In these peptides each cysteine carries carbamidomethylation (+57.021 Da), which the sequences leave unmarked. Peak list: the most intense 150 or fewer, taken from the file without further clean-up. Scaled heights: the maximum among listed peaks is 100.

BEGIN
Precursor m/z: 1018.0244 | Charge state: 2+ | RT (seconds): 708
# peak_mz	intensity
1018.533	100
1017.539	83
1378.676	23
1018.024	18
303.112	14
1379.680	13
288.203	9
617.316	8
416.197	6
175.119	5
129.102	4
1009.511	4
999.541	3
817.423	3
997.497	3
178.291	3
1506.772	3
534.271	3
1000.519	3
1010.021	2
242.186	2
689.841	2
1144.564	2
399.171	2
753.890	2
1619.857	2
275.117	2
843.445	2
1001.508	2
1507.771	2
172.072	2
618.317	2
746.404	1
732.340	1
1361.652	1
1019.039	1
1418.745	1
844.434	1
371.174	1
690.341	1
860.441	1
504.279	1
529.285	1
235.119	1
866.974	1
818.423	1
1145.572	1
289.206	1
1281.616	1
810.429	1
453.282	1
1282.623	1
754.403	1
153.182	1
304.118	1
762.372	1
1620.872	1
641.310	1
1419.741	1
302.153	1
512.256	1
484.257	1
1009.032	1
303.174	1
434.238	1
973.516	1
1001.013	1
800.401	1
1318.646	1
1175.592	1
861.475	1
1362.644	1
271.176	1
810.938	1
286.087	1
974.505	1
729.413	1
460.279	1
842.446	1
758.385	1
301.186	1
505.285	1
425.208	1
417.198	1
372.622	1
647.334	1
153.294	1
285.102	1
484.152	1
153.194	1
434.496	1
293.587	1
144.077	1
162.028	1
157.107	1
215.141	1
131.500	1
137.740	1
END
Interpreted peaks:
| m/z | ion |
|---|---|
| 144.077 | a2 |
| 157.107 | y1-H2O |
| 172.072 | b2 |
| 175.119 | y1 |
| 235.119 | int. PH |
| 242.186 | int. LK |
| 275.117 | a3 |
| 285.102 | b3-H2O |
| 286.087 | b3-NH3 |
| 302.153 | int. GMI |
| 303.112 | b3 |
| 303.174 | y2 |
| 304.118 | b3 isotope |
| 399.171 | b4-NH3 |
| 416.197 | b4 |
| 417.198 | b4 isotope |
| 512.256 | b5-NH3 |
| 529.285 | b5 |
| 617.316 | y4 |
| 618.317 | y4 isotope |
| 641.310 | y9^2 |
| 689.841 | y10^2 |
| 690.341 | y10^2 isotope |
| 732.340 | y5 |
| 753.890 | y11^2 |
| 762.372 | int. PHFHKD |
| 810.429 | y12^2 |
| 810.938 | y12^2 isotope |
| 860.441 | y6 |
| 866.974 | y13^2 |
| 997.497 | y7 |
| 1009.511 | parent-NH3^2 |
| 1010.021 | parent-NH3^2 isotope |
| 1018.024 | parent^2 |
| 1144.564 | y8 |
| 1145.572 | y8 isotope |
| 1281.616 | y9 |
| 1282.623 | y9 isotope |
| 1361.652 | y10-NH3 |
| 1362.644 | y10-NH3 isotope |
| 1378.676 | y10 |
| 1379.680 | y10 isotope |
| 1418.745 | b12 |
| 1419.741 | b12 isotope |
| 1506.772 | y11 |
| 1507.771 | y11 isotope |
| 1619.857 | y12 |
| 1620.872 | y12 isotope |
Ranked matches:
- NGMILKPHFHKDWQQR, probability 99%
Modified residues: none; Calculated monoisotopic mass: 2034.0370 Da; Cleavages seen: 13 of 15; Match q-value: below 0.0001; Taxon: Mus musculus; Precursor neutral mass: 2034.034 Da; Order taken from the database: N1-G2, W13-Q14

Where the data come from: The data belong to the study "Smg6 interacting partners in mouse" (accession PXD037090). The sample was prepared from Mus musculus. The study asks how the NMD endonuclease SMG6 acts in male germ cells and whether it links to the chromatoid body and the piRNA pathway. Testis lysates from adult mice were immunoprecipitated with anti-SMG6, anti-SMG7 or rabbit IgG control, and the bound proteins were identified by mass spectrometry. Recorded for this sample: material: chromatoid body from testis; genotype: control (Smg6 floxed, Ngn3-Cre negative); extract: DDX4 immunoprecipitation (chromatoid body isolation). Proteins were cut into peptides with trypsin. Spectra were acquired by HCD fragmentation; the instrument was LTQ Orbitrap Elite.